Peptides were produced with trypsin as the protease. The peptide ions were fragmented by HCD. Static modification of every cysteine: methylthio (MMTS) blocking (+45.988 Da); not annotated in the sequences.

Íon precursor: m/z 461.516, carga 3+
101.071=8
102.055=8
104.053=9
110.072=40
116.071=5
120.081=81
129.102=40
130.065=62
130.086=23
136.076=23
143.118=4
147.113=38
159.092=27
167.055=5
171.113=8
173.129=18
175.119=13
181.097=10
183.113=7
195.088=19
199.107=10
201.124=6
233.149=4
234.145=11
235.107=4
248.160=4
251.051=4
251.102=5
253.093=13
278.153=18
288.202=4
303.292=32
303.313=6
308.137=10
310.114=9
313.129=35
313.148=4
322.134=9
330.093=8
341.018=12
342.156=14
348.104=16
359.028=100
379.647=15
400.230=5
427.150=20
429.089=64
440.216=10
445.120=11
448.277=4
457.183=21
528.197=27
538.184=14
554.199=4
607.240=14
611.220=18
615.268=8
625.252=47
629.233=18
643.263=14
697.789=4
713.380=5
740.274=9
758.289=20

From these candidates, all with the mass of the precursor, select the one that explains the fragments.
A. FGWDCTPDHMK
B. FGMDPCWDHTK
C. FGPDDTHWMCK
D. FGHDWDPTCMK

D fits best. Matched fragment ions of the b and y series: 2 for A, 2 for B, 2 for C and 13 for D.

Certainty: 99%
Assigned peaks:
M immonium	104.053
H immonium	110.072
F immonium	120.081
y1-H2O	129.102
y1-NH3	130.086
y1	147.113
W immonium	159.092
int(PT-CO)	171.113
int(PT-H2O)	181.097
int(GH)	195.088
int(PT)	199.107
int(TC)	251.051
int(HD)	253.093
y2	278.153
int(GHD)	310.114
y5²⁺	313.129
b5²⁺	322.134
int(PTC-H2O)	330.093
b3	342.156
int(PTC)	348.104
b6²⁺	379.647
y3	427.150
b4	457.183
y4	528.197
int(HDWD)	554.199
y5-H2O	607.240
a5	615.268
y5	625.252
b5	643.263
y6	740.274
b6	758.289